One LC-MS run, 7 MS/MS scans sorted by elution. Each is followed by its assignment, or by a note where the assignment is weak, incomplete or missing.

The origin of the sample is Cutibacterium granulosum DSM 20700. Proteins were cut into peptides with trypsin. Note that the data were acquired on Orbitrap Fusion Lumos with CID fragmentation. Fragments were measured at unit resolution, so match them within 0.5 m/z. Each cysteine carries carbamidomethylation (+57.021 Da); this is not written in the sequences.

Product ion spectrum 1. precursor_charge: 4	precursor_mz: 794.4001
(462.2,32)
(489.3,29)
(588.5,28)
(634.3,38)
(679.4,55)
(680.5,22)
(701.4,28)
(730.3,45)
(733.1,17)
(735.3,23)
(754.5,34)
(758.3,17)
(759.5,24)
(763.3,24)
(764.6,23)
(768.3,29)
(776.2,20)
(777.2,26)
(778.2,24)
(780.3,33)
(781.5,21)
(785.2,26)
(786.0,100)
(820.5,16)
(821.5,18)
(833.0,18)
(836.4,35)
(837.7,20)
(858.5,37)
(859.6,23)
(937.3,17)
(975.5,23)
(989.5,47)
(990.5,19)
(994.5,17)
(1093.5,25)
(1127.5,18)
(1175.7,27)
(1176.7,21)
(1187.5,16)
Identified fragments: y4 = 489.3, y5 = 588.5, y6 = 735.3, y7 = 836.4, y10 = 1093.5, y15 2+ = 858.5, y22 3+ = 833.0, b6 = 679.4, b7 = 776.2, b13 2+ = 730.3, b21 3+ = 780.3, y9-NH3 = 975.5, b7-H2O = 758.3, b6 13C = 680.5
Best match: GIKENHPDVQ[Deamidated]INLHCHSTTGVTM[Oxidation]VTLQK
Conf.: 0.30
Lower-ranked matches: GIKENHPDVQIN[Deamidated]LHCHSTTGVTM[Oxidation]VTLQK (prob. 0.30); GIKEN[Deamidated]HPDVQINLHCHSTTGVTM[Oxidation]VTLQK (prob. 0.10); GIKENHPDVQINLHCHSTTGVTM[Oxidation]VTLQK isolated at M+1 (prob. 0.10)
Protein: Oxaloacetate decarboxylase (H641_04583, U1FCV3) | Location: 193-220

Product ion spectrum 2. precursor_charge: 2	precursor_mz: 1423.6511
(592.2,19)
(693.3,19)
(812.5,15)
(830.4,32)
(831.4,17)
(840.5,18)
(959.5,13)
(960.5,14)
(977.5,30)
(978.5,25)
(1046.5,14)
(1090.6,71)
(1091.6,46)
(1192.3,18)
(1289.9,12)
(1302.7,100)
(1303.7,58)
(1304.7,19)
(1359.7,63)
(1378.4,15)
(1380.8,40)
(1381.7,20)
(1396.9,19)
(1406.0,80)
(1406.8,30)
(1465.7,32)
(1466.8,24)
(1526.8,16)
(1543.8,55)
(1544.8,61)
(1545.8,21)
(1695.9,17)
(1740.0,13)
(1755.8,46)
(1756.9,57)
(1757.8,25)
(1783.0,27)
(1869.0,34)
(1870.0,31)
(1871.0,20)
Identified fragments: y5 = 592.2, y6 = 693.3, y7 = 830.4, y9 = 1090.6, y11 = 1302.7, y12 = 1465.7, y16 = 1869.0, b7 = 840.5, b12 = 1380.8, b13 = 1543.8, b15 = 1755.8, b20 2+ = 1192.3, b9-H2O = 1046.5, a7 = 812.5, b8-H2O or y8-H2O = 959.5, b8-NH3 or y8-NH3 = 960.5, y8 or b8 = 977.5, y7 13C = 831.4, y9 13C = 1091.6, y11 13C = 1303.7, b12 13C = 1381.7, y12 13C = 1466.8, b13 13C = 1544.8, b15 13C = 1756.9, y16 13C = 1870.0
Best match: HMTIWGNHSSTQYPDLFHTEVCGK isolated at M+1
Conf.: 0.70
Lower-ranked matches: HMTIWGN[Deamidated]HSSTQYPDLFHTEVCGK (prob. 0.15); HMTIWGNHSSTQ[Deamidated]YPDLFHTEVCGK (prob. 0.05)

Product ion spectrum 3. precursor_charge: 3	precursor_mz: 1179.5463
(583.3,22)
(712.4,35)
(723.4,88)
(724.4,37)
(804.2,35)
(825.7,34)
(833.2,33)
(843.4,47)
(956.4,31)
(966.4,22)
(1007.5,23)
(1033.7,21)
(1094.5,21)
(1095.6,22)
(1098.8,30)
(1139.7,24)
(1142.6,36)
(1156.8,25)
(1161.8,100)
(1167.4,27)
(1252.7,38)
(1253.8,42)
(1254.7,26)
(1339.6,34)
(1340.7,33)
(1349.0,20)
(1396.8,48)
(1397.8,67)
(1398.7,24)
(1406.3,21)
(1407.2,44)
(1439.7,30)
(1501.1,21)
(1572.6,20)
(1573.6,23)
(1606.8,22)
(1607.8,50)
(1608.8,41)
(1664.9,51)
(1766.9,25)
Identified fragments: y7 = 723.4, y10 = 1007.5, y11 = 1094.5, y13 = 1252.7, y15 = 1396.8, y17 = 1606.8, y17 2+ = 804.2, b25 3+ = 843.4, b28 2+ = 1406.3, y14 or b12 = 1339.6, y7 13C = 724.4
Best match: TPGHPEYGHTDFVETTTGPLGSGTSNAVGM[Oxidation]AMAAR isolated at M+3
Conf.: 0.30
Lower-ranked matches: TPGHPEYGHTDFVETTTGPLGSGTSNAVGMAM[Oxidation]AAR isolated at M+3 (prob. 0.25)

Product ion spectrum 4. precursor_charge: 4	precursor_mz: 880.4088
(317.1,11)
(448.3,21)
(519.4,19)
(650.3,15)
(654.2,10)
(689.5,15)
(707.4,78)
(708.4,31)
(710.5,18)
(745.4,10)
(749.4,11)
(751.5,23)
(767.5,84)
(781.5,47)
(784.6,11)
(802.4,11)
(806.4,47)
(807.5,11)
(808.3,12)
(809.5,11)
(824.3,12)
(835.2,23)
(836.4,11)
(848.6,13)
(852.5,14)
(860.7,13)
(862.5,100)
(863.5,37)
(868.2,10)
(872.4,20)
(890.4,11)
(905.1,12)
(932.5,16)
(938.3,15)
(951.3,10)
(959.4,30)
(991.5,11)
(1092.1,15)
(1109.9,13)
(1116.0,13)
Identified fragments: y4 = 448.3, y5 = 519.4, y6 = 650.3, y7 = 707.4, y8 = 806.4, y10 = 991.5, b14 2+ = 784.6, b27 3+ = 905.1, y7 13C = 708.4, y8 13C = 807.5
Best match: TPGHPEYGHTDFVETTTGPLGSGTSNAVGMAMAAR isolated at M+1
Conf.: 0.85
Lower-ranked matches: none
Elemental formula: C149H229N43O52S2 | Bond coverage: 7 of 34 | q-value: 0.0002

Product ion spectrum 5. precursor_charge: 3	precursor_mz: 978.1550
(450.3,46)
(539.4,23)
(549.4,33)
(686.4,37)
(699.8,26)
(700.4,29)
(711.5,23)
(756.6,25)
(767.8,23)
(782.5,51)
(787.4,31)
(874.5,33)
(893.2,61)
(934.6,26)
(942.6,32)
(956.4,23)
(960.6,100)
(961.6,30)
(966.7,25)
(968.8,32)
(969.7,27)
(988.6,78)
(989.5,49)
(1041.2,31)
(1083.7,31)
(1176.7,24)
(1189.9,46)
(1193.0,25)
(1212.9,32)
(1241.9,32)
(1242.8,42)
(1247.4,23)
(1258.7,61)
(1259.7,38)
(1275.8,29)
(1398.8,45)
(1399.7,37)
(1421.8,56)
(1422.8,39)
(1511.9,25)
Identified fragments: y4 = 450.3, y5 = 549.4, y6 = 686.4, y7 = 787.4, y8 = 874.5, y9 = 988.6, y12 = 1258.7, y13 = 1421.8, y13 2+ = 711.5, y14 2+ = 767.8, b5 = 539.4, b8 = 782.5, b11 = 1083.7, b12 = 1212.9, b14 = 1398.8, b14 2+ = 699.8, b15 = 1511.9, b15 2+ = 756.6, b23 2+ = 1193.0, y9 13C = 989.5, y12 13C = 1259.7, b14 13C = 1399.7, y13 13C = 1422.8
Best match: RLGVIGAN[Deamidated]GMIEADIYGNVNSTHVMGSR
Conf.: 0.85
Lower-ranked matches: none
Elemental formula: C123H202N38O41S2 | Bond coverage: 13 of 27 | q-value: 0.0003

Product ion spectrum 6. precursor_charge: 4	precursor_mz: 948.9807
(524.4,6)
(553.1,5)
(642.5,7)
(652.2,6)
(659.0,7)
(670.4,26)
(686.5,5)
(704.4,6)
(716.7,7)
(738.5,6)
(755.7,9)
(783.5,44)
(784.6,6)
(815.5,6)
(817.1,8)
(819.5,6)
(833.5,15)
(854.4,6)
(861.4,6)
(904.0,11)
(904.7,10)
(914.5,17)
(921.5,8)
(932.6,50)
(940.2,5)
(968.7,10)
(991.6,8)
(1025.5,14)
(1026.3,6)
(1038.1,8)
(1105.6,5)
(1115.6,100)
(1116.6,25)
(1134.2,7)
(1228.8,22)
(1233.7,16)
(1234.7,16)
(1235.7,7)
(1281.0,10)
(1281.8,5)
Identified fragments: y17 2+ = 904.0, y18 2+ = 968.7, y19 2+ = 1025.5, y24 2+ = 1281.0, y24 3+ = 854.4, b6 = 642.5, b9 = 991.6, b10 2+ = 553.1, b11 = 1233.7, b5-NH3 = 524.4, b21-H2O 2+ = 1115.6
Best match: KLAEVTGYEIEPADDLIESSSDN[Deamidated]GAYITVHSAIKR
Conf.: 0.40
Lower-ranked matches: none

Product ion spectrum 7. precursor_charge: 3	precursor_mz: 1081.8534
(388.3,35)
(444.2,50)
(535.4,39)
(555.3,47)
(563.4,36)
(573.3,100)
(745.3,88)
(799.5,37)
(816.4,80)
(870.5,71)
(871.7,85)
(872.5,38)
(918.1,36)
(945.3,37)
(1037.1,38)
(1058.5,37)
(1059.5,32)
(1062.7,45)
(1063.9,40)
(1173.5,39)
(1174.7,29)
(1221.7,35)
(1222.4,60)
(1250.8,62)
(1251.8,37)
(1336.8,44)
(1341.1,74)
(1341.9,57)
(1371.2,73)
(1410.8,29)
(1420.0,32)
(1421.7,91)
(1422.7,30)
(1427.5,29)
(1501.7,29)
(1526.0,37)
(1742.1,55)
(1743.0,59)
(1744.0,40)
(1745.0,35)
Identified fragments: y14 = 1410.8, y26 2+ = 1341.1, y29 2+ = 1501.7, b6 = 563.4
Best match: LGAHLAPGTTVMHEGFVN[Deamidated]FN[Deamidated]AGTLGASMVEGR
Conf.: 0.55
Lower-ranked matches: none